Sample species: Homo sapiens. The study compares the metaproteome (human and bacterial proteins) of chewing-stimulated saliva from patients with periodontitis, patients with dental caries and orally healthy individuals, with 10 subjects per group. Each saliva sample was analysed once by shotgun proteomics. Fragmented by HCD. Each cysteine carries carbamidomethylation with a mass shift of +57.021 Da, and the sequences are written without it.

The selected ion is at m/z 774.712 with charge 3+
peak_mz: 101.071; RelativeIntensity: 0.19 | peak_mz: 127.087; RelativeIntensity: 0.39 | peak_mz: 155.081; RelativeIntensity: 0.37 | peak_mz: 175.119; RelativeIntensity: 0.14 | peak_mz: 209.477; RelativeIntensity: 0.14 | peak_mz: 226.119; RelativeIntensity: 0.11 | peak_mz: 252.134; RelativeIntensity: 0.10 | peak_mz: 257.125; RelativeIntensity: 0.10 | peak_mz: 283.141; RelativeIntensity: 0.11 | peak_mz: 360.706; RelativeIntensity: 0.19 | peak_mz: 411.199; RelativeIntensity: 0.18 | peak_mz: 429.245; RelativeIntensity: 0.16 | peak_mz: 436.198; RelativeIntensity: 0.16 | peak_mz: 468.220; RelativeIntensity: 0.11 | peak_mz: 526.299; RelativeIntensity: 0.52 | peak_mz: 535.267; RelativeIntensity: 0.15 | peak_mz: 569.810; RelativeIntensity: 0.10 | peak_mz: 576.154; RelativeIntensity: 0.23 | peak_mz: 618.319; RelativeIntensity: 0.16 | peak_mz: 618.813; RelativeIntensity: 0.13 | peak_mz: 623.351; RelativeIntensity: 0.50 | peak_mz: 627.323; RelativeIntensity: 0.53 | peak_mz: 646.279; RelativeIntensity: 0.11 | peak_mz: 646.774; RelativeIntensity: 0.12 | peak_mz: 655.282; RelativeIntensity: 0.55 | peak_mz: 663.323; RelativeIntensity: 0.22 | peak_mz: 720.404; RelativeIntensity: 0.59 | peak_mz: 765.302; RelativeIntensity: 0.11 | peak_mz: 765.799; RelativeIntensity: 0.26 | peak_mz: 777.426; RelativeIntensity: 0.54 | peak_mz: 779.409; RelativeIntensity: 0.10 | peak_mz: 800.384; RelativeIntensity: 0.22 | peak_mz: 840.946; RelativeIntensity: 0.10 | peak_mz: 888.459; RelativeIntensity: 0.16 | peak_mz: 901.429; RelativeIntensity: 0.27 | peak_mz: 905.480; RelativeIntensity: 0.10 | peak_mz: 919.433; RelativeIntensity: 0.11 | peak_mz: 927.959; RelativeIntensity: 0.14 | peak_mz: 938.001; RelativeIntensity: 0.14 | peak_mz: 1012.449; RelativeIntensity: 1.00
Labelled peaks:
- 101.071: imm Q
- 127.087: a2
- 155.081: b2
- 226.119: int(PQ)
- 252.134: int(GPP)
- 257.125: int(QQ)
- 283.141: b3
- 360.706: y7++
- 411.199: b4
- 429.245: y4
- 468.220: b5
- 526.299: y5
- 623.351: y6
- 720.404: y7
- 777.426: y8
- 888.459: y9-NH3
- 905.480: y9
- 919.433: b9
- 927.959: y18++
Call: GPQQGPPQQ(deam)GGQQQQGPPPPQGK, 35% / GPQQGPPQ(deam)QGGQQQQGPPPPQGK, 25% / GPQQGPPQQGGQQ(deam)QQGPPPPQGK, 15% / GPQQGPPQQGGQ(deam)QQQGPPPPQGK, 10%
Same sequence; the site is what is uncertain.
Precursor neutral mass: 2321.114 Da